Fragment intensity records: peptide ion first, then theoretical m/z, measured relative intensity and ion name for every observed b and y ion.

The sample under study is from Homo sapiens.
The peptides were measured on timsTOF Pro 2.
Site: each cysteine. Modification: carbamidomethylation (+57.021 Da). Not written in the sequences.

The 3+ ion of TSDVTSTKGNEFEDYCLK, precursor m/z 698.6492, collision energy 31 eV
	260.197 ... 12 (y2)
	304.114 ... 17 (b3)
	403.182 ... 8 (b4)
	414.184 ... 10 (y6^2+)
	420.228 ... 7 (y3)
	439.217 ... 12 (b9^2+)
	487.718 ... 12 (y7^2+)
	496.238 ... 9 (b10^2+)
	504.230 ... 11 (b5)
	552.239 ... 13 (y8^2+)
	560.759 ... 11 (b11^2+)
	583.291 ... 7 (y4)
	591.262 ... 12 (b6)
	634.294 ... 9 (b12^2+)
	637.772 ... 6 (y10^2+)
	692.310 ... 6 (b7)
	698.318 ... 28 (y5)
	698.815 ... 10 (b13^2+)
	701.819 ... 8 (y11^2+)
	752.343 ... 14 (y12^2+)
	756.328 ... 8 (b14^2+)
	795.859 ... 23 (y13^2+)
	820.405 ... 3 (b8)
	827.360 ... 22 (y6)
	837.860 ... 11 (b15^2+)
	846.383 ... 100 (y14^2+)
	895.917 ... 44 (y15^2+)
	917.875 ... 11 (b16^2+)
	953.430 ... 51 (y16^2+)
	974.417 ... 10 (b17^2+)
	974.429 ... 12 (y7)
	991.469 ... 8 (b10)
	996.946 ... 8 (y17^2+)
	1103.471 ... 10 (y8)
	1120.512 ... 7 (b11)
	1217.514 ... 4 (y9)
	1274.536 ... 3 (y10)
	1402.631 ... 5 (y11)

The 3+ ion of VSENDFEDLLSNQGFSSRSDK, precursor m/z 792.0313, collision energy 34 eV
	430.193 ... 50 (b4)
	442.217 ... 26 (y8^2+)
	545.220 ... 43 (b5)
	592.305 ... 34 (y5)
	606.784 ... 100 (y11^2+)
	663.326 ... 55 (y12^2+)
	692.289 ... 21 (b6)
	719.868 ... 27 (y13^2+)
	777.381 ... 52 (y14^2+)
	821.331 ... 10 (b7)
	841.903 ... 93 (y15^2+)
	883.427 ... 25 (y8)
	915.437 ... 41 (y16^2+)
	936.358 ... 16 (b8)
	972.950 ... 29 (y17^2+)
	1011.485 ... 32 (y9)
	1029.972 ... 88 (y18^2+)
	1094.493 ... 39 (y19^2+)
	1114.491 ... 47 (b20^2+)
	1138.009 ... 73 (y20^2+)
	1438.729 ... 13 (y13)

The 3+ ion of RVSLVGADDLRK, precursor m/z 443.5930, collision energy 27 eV
	256.177 ... 41 (b2)
	343.209 ... 27 (b3)
	359.198 ... 31 (y6^2+)
	387.709 ... 21 (y7^2+)
	416.298 ... 36 (y3)
	437.243 ... 51 (y8^2+)
	456.293 ... 100 (b4)
	531.325 ... 40 (y4)
	555.361 ... 95 (b5)
	591.833 ... 42 (b11^2+)
	612.383 ... 51 (b6)
	646.352 ... 72 (y5)
	683.420 ... 39 (b7)
	717.389 ... 34 (y6)
	774.410 ... 68 (y7)
	798.447 ... 22 (b8)
	873.479 ... 12 (y8)
	913.474 ... 31 (b9)

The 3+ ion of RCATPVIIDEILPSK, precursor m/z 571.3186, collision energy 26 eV
	331.198 ... 37 (y3)
	388.176 ... 48 (b3)
	399.718 ... 62 (b7^2+)
	444.282 ... 45 (y4)
	456.260 ... 37 (b8^2+)
	457.763 ... 63 (y8^2+)
	489.224 ... 38 (b4)
	513.774 ... 46 (b9^2+)
	557.366 ... 29 (y5)
	578.295 ... 47 (b10^2+)
	634.837 ... 4 (b11^2+)
	685.345 ... 100 (b6)
	686.408 ... 29 (y6)
	691.379 ... 37 (b12^2+)
	698.408 ... 15 (y13^2+)
	783.421 ... 48 (b14^2+)
	798.429 ... 100 (b7)
	801.435 ... 63 (y7)
	911.513 ... 38 (b8)
	914.519 ... 23 (y8)
	1027.603 ... 47 (y9)
	1155.583 ... 47 (b10)
	1555.840 ... 4 (y14)

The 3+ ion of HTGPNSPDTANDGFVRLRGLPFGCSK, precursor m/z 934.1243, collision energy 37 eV
	239.114 ... 80 (b2)
	594.263 ... 75 (b6)
	797.438 ... 56 (y14^2+)
	806.343 ... 64 (b8)
	865.424 ... 67 (y8)
	1102.054 ... 100 (b21^2+)
	1207.497 ... 52 (b12)
	1281.630 ... 63 (y24^2+)
	1332.153 ... 42 (y25^2+)